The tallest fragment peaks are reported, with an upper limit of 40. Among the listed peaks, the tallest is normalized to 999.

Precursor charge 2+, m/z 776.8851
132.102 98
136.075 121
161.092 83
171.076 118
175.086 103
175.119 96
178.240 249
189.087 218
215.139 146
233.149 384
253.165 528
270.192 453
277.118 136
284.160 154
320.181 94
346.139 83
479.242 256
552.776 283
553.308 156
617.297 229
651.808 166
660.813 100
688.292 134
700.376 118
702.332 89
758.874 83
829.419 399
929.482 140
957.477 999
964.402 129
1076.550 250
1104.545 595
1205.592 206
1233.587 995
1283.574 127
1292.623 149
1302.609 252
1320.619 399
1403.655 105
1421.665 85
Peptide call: IRPGEFEQFESTI [99%]
PTMs: none
Elemental formula: C70H105N17O23
Theoretical neutral mass: 1551.7569 Da
Matched intensity: 89%
Backbone bonds with an ion: 9 of 12
Protein's organism: Homo sapiens
Neutral mass: 1551.756 Da
Cleavage: one end was not made by the enzyme
Assignments:
m/z 957.477: b8
m/z 1233.587: b10
m/z 1104.545: b9
m/z 253.165: b2-17
m/z 270.192: b2
m/z 829.419: b7
m/z 1320.619: b11
m/z 233.149: y2
m/z 552.776: b9(2+)
m/z 479.242: b8(2+)
m/z 1302.609: b11-18
m/z 1076.550: a9
m/z 617.297: b10(2+)
m/z 189.087: int(ST)
m/z 1205.592: a10
m/z 651.808: b11-18(2+)
m/z 553.308: b5
m/z 1292.623: a11
m/z 215.139: y2-18
m/z 929.482: a8
m/z 277.118: int(EF)
m/z 688.292: int(PGEFEQ)
m/z 1283.574: y11
m/z 171.076: int(ST-18)
m/z 700.376: b6
m/z 1403.655: b12-18
m/z 660.813: b11(2+)
m/z 132.102: y1
m/z 320.181: y3
m/z 702.332: b12-18(2+)
m/z 1421.665: b12
m/z 161.092: int(ST-28)

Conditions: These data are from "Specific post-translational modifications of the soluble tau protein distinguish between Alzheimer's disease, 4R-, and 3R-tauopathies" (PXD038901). Sampled organism(s): Homo sapiens. The study asks whether post-translational modifications of soluble and aggregated tau distinguish Alzheimer's disease, 4R-tauopathies and 3R-tauopathies. Post mortem cortex from Alzheimer's disease, corticobasal degeneration, Pick's disease, frontotemporal lobar degeneration and non-demented control donors was split into sarkosyl-soluble and sarkosyl-insoluble fractions. These were analysed by untargeted and targeted LC-MS/MS. Sample conditions: material: post mortem brain cortex. Peptides were produced with trypsin as the protease. These are HCD spectra acquired on Orbitrap Fusion Lumos.